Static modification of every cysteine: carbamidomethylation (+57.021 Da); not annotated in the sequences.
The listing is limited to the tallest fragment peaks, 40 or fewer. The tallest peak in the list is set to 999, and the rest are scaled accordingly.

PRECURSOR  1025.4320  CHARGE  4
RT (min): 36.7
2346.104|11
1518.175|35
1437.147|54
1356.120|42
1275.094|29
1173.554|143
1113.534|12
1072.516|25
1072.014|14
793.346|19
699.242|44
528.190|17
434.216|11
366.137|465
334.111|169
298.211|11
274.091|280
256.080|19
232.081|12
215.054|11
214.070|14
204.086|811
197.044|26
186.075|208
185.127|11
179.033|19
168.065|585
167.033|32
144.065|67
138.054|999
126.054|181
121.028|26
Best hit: IALFFCADKANVTEEQMR plus an N-glycan near 1955 Da; its composition is open, taking the precursor as the M+1 isotope peak - fairly high, 90%
Measured neutral mass: 4097.699 Da
Identified fragments:
2346.104|11 = Y1
1518.175|35 = Y5^2+
1437.147|54 = Y4^2+
1356.120|42 = Y3^2+
1275.094|29 = Y2^2+
1173.554|143 = Y1^2+
1113.534|12 = n/a
1072.516|25 = Y0^2+ 13C
1072.014|14 = Y0^2+
793.346|19 = y6
699.242|44 = n/a
528.190|17 = oxonium Hex2HexNAc
434.216|11 = y3
366.137|465 = oxonium HexHexNAc
334.111|169 = n/a
298.211|11 = b3
274.091|280 = oxonium NeuAc-H2O
256.080|19 = n/a
232.081|12 = n/a
215.054|11 = n/a
214.070|14 = n/a
204.086|811 = oxonium HexNAc
197.044|26 = n/a
186.075|208 = oxonium HexNAc-H2O
185.127|11 = b2
179.033|19 = n/a
168.065|585 = oxonium HexNAc-2H2O
167.033|32 = n/a
144.065|67 = oxonium HexNAc fragment
138.054|999 = oxonium HexNAc fragment
126.054|181 = n/a
121.028|26 = n/a

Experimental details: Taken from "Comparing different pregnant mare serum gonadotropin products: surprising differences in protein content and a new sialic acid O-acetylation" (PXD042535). Sample: Equus caballus. Recorded for this sample: material: pregnant mare serum gonadotropin product; product: company B. The digestion used trypsin. Instrument for these spectra: Q Exactive.